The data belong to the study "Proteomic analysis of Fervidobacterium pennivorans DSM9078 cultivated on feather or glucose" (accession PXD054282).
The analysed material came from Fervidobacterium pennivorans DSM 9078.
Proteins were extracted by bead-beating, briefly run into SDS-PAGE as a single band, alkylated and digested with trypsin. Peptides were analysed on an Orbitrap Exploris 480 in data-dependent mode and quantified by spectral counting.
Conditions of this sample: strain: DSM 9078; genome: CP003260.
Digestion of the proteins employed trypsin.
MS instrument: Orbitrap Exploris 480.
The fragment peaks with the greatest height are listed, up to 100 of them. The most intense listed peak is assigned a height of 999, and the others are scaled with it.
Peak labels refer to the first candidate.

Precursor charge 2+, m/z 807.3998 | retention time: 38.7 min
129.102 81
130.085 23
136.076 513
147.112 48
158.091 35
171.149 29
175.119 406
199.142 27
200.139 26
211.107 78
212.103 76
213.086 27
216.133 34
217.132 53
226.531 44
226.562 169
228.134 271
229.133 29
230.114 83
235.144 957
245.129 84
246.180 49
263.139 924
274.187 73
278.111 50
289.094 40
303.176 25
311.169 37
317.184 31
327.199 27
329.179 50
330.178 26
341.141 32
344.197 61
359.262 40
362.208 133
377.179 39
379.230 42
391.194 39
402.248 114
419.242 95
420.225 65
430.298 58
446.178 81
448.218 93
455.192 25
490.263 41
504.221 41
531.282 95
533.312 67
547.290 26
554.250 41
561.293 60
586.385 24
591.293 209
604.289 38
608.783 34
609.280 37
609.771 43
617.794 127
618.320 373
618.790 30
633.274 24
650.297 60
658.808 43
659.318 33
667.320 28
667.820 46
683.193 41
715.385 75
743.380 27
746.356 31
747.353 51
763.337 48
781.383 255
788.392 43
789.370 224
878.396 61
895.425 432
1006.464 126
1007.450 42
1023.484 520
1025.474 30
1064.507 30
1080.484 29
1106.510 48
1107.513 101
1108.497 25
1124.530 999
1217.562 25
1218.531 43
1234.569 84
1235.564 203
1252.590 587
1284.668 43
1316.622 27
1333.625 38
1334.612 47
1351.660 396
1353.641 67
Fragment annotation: 175.119 y(1)+; 274.187 y(2)+; 402.248 y(3)+; 618.320 y(5)+; 781.383 y(6)+; 391.194 y(6)++; 895.425 y(7)+; 448.218 y(7)++; 1023.484 y(8)+; 1124.530 y(9)+; 1252.590 y(10)+; 1351.660 y(11)+; 263.139 b(2)+; 362.208 b(3)+; 490.263 b(4)+; 158.091 y(1)-NH3+; 878.396 y(7)-NH3+; 1006.464 y(8)-NH3+; 1107.513 y(9)-NH3+; 1234.569 y(10)-H2O+; 1235.564 y(10)-NH3+; 617.794 y(10)-H2O++; 667.820 y(11)-NH3++; 245.129 b(2)-H2O+; 344.197 b(3)-H2O+; 235.144 a(2)+; 171.149 internal VV-CO; 199.142 internal VV; 200.139 internal VQ-CO; 212.103 internal QT-H2O; 228.134 internal VQ; 230.114 internal QT; 278.111 internal NY; 311.169 internal VQT-H2O; 327.199 internal VVQ; 329.179 internal VQT; 136.076 immonium Y
Candidate: YVVQTQNYSEQVR [99%]
Mods: none; Chemical formula: C70H108N20O24; Theoretical neutral mass: 1612.7845 Da; Precursor mass error: +0.3 ppm; Matched intensity: 73%; Source protein: 2-oxoacid:ferredoxin oxidoreductase, gamma subunit (Ferpe_1136, H9UCJ4); Location: 34-46; Precursor neutral mass: 1612.785 Da